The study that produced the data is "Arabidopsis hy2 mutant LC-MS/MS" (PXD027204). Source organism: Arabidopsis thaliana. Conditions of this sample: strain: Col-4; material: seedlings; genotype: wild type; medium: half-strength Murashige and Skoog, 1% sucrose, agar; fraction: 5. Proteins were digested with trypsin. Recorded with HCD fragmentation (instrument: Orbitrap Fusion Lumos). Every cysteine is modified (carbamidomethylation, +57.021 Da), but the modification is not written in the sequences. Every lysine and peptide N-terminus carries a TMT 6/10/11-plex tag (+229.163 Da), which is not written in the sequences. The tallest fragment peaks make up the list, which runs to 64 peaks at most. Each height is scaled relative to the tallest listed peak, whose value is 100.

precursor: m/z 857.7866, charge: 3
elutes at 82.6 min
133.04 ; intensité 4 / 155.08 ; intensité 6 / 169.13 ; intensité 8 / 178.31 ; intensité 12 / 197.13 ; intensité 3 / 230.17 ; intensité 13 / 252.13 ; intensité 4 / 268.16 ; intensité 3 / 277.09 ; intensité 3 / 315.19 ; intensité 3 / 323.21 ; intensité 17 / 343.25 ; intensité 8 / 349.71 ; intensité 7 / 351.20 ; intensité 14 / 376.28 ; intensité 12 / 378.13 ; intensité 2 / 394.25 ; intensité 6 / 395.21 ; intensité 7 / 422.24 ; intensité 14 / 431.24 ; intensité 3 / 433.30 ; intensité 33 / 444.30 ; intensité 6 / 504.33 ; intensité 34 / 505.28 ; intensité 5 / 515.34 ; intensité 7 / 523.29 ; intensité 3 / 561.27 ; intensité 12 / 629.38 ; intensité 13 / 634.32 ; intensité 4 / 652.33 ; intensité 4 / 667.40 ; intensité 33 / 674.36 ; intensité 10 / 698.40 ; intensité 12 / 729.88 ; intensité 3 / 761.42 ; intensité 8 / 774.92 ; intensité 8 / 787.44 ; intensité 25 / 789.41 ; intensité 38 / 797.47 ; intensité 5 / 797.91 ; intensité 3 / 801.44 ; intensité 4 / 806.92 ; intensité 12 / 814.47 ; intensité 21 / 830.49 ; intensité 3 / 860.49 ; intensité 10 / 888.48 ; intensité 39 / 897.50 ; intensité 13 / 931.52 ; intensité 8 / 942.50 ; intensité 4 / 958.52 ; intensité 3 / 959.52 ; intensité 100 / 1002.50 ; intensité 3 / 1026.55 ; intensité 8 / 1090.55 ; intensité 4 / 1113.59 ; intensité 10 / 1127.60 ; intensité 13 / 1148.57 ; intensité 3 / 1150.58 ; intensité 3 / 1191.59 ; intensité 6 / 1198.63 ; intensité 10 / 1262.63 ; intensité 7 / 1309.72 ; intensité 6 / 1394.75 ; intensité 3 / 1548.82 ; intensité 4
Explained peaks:
376.28 y1 +K
433.30 y2 +G
504.33 y3 +A
667.40 y4 +Y
814.47 y5 +F
1090.55 y7 +EM[+15.9949]
1191.59 y8 +T
1262.63 y9 +A
729.88 y11++ +PV
806.92 y13++ +PG
343.25 b1 +I
444.30 b2 +T
515.34 b3 +A
629.38 b4 +N
789.41 b5 +C
888.48 b6 +V
959.52 b7 +A
1113.59 b9 +PG
1309.72 b11 +PV
897.50 y6-CH4SO
1026.55 y7-CH4SO
1127.60 y8-CH4SO
1198.63 y9-CH4SO
1394.75 y11-CH4SO
1548.82 y13-CH4SO
774.92 y13-CH4SO++
797.91 y13-H2O++
942.50 b7-NH3
761.42 a5
860.49 a6
931.52 a7
155.08 PG internal
169.13 PV-CO internal
197.13 PV internal
252.13 PGP internal
268.16 VAP internal
277.09 EM[+15.9949] internal
351.20 PGPV internal
378.13 TEM[+15.9949] internal
422.24 PGPVA internal
523.29 PGPVAT internal
133.04 C(cam) immonium
230.17 tag ion
First choice: ITANCVAPGPVATEM[+15.9949]FYAGK (99%)
Mods: oxidation on M15 | Error: +3.9 ppm | Matched intensity: 79% | Backbone bonds with an ion: 16 of 19 | Observed mass: 2570.338 Da